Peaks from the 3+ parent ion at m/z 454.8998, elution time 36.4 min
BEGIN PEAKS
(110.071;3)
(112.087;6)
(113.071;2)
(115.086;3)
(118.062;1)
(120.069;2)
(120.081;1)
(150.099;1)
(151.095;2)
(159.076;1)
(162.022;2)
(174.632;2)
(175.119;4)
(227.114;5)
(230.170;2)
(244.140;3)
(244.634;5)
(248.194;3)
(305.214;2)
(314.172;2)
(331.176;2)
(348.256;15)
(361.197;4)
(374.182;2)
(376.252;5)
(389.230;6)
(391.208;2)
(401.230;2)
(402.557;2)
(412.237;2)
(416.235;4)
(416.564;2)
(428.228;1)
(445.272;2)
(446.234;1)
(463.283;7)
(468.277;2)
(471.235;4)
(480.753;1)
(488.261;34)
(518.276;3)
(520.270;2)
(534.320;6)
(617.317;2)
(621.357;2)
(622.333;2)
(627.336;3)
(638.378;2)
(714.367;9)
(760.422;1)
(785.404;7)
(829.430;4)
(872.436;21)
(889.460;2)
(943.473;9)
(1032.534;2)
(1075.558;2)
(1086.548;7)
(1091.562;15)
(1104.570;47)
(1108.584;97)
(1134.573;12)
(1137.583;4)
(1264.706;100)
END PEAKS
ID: [TMTpro]-ASASRPFS[Phospho]R
Confidence: 99%
Runners-up: -
Modifications: a TMTpro tag on the N-terminus and phosphorylation on S8
Molecular formula: C49[13C]7H93N16[15N]2O19P
Precursor mass error: -0.1 ppm
Intensity explained: 20%
Bond coverage: 6 of 8
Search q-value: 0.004
Organism: Rattus norvegicus
Measured neutral mass: 1361.678 Da
Peak assignments:
* 175.119 = y1
* 376.252 = b1
* 463.283 = b2
* 534.320 = b3
* 621.357 = b4
* 389.230 = b5 2+
* 244.140 = y2-H3PO4
* 391.208 = y3-H3PO4
* 488.261 = y4-H3PO4
* 244.634 = y4-H3PO4 2+
* 889.460 = y8-H3PO4
* 445.272 = b2-H2O
* 760.422 = b5-NH3
* 348.256 = a1
* 112.087 = imm R-NH3
* 120.081 = imm F
* 305.214 = tag ion

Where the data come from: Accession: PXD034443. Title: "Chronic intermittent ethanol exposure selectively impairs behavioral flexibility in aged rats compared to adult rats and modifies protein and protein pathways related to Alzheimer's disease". Organism of origin: Rattus norvegicus. Conditions of this sample: material: hippocampus; time: aged (70 weeks old at start); extract: phosphopeptide enrichment; tmt mix: ethanol gavage and water gavage rats; fraction: 11. Digestion enzyme: trypsin. These spectra were measured on Q Exactive HF.